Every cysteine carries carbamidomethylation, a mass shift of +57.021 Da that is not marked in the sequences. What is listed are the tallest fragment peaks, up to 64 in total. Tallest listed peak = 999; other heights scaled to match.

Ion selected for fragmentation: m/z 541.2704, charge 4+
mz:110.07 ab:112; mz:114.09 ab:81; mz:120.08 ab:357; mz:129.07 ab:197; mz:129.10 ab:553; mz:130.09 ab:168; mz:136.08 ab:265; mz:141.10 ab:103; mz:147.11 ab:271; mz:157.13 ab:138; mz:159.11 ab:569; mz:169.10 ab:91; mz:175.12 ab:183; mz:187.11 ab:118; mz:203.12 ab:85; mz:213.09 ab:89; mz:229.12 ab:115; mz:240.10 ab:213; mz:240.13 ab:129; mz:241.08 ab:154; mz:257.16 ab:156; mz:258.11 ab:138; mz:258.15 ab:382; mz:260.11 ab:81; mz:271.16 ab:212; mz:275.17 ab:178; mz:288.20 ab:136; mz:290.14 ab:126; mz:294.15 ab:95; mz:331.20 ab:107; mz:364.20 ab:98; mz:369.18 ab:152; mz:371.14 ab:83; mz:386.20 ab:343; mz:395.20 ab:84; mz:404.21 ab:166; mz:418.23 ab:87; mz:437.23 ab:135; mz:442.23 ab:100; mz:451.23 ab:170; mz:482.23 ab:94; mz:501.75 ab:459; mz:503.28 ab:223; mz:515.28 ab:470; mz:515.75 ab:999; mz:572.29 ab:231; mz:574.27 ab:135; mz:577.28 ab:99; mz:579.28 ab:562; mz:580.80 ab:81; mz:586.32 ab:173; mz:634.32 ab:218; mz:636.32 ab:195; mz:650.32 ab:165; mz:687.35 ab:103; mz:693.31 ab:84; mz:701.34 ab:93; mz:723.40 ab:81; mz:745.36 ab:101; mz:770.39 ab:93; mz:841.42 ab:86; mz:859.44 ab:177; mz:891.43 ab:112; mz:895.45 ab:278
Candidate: RRLDGESSELQEQMVEQK
Confidence: high
Close rivals: none close
PTMs: none
Chemical formula: C87H148N28O34S
Monoisotopic mass: 2161.0433 Da
Share of listed intensity explained: 40%
Cleavages seen: 11 of 17
Protein: Myosin-14 (Myh14, Q6URW6)
Observed mass: 2161.052 Da
Residues the ladder does not order: R1-D4, G5-E6, E12-Q13
Ions assigned:
m/z 147.11: y1
m/z 275.17: y2
m/z 404.21: y3
m/z 503.28: y4
m/z 634.32: y5
m/z 891.43: y7
m/z 271.16: b4++
m/z 364.20: b6++
m/z 451.23: b8++
m/z 515.75: b9++
m/z 572.29: b10++
m/z 636.32: b11++
m/z 129.10: y1-H2O
m/z 130.09: y1-NH3
m/z 257.16: y2-H2O
m/z 258.15: y2-NH3
m/z 386.20: y3-H2O
m/z 745.36: y6-NH3
m/z 442.23: b8-H2O++

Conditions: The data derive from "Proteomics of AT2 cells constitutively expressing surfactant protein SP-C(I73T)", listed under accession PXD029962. Sample organism: Mus musculus. Proteomic comparison of isolated lung alveolar type 2 cells from postnatal day 21 mice. Mice carry the surfactant protein C I73T knock-in mutation, with or without AT2-specific Emc3 deletion, and are compared with controls. The aim is to see how Emc3 loss changes the proteome altered by the mutation. Recorded for this sample: strain: C57BL/6J; material: isolated lung alveolar type 2 cells; genotype: wild type (WT/CreERT). The peptides result from digestion with trypsin. Setup: Q Exactive HF, HCD.